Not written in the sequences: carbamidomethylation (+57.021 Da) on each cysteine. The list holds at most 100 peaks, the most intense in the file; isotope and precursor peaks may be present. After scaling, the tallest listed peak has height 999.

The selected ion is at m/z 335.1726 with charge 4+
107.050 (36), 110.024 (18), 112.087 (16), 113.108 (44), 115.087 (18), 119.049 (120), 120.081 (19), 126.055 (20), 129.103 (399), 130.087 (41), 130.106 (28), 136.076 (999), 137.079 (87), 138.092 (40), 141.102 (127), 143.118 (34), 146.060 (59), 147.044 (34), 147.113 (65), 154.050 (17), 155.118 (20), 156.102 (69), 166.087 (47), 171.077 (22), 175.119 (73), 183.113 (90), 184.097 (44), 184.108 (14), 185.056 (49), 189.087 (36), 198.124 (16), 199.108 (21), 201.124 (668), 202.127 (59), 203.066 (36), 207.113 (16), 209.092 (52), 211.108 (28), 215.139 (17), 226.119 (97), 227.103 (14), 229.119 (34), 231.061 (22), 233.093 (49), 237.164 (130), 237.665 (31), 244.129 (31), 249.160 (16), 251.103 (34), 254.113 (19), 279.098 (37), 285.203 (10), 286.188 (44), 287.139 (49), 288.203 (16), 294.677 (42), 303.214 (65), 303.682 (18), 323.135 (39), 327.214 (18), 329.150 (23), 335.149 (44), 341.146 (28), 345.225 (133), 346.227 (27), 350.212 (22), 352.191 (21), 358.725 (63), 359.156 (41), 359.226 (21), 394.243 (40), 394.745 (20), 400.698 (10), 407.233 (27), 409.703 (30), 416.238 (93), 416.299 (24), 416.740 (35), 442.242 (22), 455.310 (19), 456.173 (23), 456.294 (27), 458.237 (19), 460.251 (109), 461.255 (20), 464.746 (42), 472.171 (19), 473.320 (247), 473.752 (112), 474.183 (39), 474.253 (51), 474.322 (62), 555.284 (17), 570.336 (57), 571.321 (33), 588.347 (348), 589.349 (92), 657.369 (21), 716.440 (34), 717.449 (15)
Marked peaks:
- 147.113: y1
- 303.214: y2
- 416.299: y3
- 473.320: y4
- 237.164: y4++
- 588.347: y5
- 294.677: y5++
- 716.440: y6
- 358.725: y6++
- 416.238: y7++
- 473.752: y8++
- 555.284: y9++
- 229.119: b2
- 129.103: y1-H2O
- 130.087: y1-NH3
- 285.203: y2-H2O
- 286.188: y2-NH3
- 455.310: y4-H2O
- 456.294: y4-NH3
- 570.336: y5-H2O
- 571.321: y5-NH3
- 350.212: y6-NH3++
- 407.233: y7-H2O++
- 464.746: y8-H2O++
- 211.108: b2-H2O
- 201.124: a2
- 203.066: DD-CO internal
- 231.061: DD internal
- 244.129: DK internal
- 251.103: YD-CO internal
- 279.098: YD internal
- 327.214: GLR internal
- 359.156: DDK internal
- 442.242: DGLR internal
- 474.183: DDKD internal
- 112.087: immonium R-NH3
- 136.076: immonium Y
- 130.106: y1-H2O M+1
- 137.079: immonium Y M+1
- 202.127: a2 M+1
- 237.665: y4++ M+1
- 359.226: y6++ M+1
- 416.740: y7++ M+1
- 474.253: y8++ M+1
- 589.349: y5 M+1
- 717.449: y6 M+1
Sequence: DLYDDKDGLRK (0.99)
PTMs: none | Chemical formula: C57H92N16O21 | Mass error: -0.7 ppm | Intensity explained: 67% | Bonds covered: 9 of 10 | Protein: Splicing factor 3A subunit 3 (SF3A3, Q12874) | Protein positions: 59-69 | Protein's organism: Homo sapiens | Measured neutral mass: 1336.661 Da | Order not shown by the fragments: D1-L2

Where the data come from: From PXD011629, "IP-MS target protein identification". Experimental condition: material: SDS-PAGE gel band of immunoprecipitate; treatment: immunoprecipitation with monoclonal antibody; extract: antibody pull-down, in-gel digest. Protease used: trypsin. Precursors were fragmented using HCD.